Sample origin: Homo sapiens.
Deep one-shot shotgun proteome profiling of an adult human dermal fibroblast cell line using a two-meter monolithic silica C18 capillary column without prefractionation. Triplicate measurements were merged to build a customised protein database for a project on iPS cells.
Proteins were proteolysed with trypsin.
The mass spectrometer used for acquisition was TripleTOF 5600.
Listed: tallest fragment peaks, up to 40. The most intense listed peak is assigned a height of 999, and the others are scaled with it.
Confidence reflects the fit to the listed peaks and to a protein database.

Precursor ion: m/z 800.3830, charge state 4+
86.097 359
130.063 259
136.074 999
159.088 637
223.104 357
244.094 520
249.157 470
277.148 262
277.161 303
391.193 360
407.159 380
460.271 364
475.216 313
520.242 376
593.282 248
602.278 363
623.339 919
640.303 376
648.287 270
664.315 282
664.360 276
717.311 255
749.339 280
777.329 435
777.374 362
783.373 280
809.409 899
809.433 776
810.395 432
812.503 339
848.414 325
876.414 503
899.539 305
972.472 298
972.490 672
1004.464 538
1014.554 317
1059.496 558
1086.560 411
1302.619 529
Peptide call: YLNEYGAPDAGGLEHVPLGWSYWYALEK
Match confidence: highly likely
Also possible: none
Chemical formula: C152H208N34O43
Calculated mass: 3197.5135 Da
Error: -3.3 ppm
Intensity explained: 46%
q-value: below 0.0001
Protein match: N-acetylglucosamine-6-sulfatase (GNS, P15586)
Residues: 150-177
Order not fixed by the main ion series: Y1-L2, Y5-L18, G19-W20, A25-K28
Peak assignments: L/I immonium 86.097; Y immonium 136.074; W immonium 159.088; int(DAG) 244.094; a2 249.157; b2 277.148; b3 391.193; y4 460.271; b4 520.242; y5 623.339; y6 809.409; y7 972.490; y8 1059.496; y10 1302.619